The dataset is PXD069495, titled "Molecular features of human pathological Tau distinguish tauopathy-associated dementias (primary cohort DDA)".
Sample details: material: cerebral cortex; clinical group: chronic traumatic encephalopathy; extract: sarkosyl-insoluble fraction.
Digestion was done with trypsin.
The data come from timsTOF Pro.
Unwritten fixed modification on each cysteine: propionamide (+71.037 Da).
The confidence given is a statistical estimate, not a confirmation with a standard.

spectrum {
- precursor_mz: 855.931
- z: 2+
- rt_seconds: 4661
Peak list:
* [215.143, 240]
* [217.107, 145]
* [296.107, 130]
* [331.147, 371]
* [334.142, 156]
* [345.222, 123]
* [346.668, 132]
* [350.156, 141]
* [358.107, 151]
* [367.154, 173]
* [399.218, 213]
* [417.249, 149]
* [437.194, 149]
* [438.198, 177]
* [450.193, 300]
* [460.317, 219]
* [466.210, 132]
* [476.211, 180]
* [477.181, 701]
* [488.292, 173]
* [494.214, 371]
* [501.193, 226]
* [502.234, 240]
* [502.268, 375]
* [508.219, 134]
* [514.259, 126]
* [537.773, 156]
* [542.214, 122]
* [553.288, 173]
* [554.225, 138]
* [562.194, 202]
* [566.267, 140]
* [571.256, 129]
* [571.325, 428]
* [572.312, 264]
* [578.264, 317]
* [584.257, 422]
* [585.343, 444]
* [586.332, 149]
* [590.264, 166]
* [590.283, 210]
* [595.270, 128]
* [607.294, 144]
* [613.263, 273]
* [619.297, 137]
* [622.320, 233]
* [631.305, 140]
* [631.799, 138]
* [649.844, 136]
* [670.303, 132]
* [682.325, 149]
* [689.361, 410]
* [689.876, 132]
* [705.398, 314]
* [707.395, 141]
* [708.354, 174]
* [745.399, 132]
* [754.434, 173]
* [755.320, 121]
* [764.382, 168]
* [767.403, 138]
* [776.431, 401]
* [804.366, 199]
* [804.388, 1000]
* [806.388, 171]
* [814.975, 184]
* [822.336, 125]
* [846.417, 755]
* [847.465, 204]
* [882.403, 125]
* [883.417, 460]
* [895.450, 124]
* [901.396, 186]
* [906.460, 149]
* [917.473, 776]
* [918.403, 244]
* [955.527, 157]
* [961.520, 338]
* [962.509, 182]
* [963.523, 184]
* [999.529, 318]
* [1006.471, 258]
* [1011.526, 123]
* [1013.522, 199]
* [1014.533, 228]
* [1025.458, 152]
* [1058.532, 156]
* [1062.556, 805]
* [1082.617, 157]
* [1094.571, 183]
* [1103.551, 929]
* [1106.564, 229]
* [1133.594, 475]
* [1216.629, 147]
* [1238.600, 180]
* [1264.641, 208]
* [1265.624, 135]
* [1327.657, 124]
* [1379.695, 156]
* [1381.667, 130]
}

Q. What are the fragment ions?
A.
1062.556  y10
1133.594  y11
776.431  y7
961.520  y9
578.264  b5
705.398  y6
1006.471  b10
918.403  b9-NH3
460.317  y4
1264.641  y12
847.465  y8

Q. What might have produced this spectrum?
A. LAFDMATNAACASLLK
Estimated confidence: 99%

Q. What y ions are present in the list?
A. y4, y6, y7, y8, y9, y10, y11 and y12.